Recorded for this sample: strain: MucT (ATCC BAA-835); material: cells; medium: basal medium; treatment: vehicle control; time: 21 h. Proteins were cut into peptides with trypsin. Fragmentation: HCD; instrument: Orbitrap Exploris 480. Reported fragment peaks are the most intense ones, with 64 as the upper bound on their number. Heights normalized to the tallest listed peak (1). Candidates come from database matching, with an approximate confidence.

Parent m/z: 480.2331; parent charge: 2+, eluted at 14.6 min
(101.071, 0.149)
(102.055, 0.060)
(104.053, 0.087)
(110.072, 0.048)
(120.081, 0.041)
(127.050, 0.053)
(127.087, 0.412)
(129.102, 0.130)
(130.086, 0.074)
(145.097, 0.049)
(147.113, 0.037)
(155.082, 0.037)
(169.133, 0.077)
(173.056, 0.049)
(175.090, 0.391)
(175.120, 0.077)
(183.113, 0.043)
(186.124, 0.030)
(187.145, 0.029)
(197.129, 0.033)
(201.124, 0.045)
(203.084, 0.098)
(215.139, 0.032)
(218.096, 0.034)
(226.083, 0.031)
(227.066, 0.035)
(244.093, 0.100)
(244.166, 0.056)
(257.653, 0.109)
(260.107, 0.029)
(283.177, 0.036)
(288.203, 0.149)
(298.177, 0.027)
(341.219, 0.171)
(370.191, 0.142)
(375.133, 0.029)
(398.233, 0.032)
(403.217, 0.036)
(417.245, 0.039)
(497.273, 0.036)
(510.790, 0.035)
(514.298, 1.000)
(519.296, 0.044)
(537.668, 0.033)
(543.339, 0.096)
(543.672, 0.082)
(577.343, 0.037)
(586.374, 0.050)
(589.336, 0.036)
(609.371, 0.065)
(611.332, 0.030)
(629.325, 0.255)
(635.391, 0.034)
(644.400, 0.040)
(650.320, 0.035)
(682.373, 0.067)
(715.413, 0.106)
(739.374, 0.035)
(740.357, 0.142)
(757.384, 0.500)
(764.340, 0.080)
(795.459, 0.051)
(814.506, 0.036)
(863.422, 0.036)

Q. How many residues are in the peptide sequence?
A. The peptide is 8 residues long.

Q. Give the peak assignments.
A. 175.120 y1 +R, 288.203 y2 +L, 417.245 y3 +E, 514.298 y4 +P, 257.653 y4^2, 629.325 y5 +D, 757.384 y6 +Q, 203.084 b2 +AM, 497.273 y4-NH3, 739.374 y6-H2O, 740.357 y6-NH3, 370.191 y6-H2O^2, 175.090 a2, 244.093 int. QD, 260.107 int. MQ, 375.133 int. MQD, 101.071 imm. Q, 102.055 imm. E, 104.053 imm. M

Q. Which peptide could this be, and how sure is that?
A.
* AMQDPELR (99%)

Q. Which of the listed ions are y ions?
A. y1, y2, y3, y4, y5 and y6.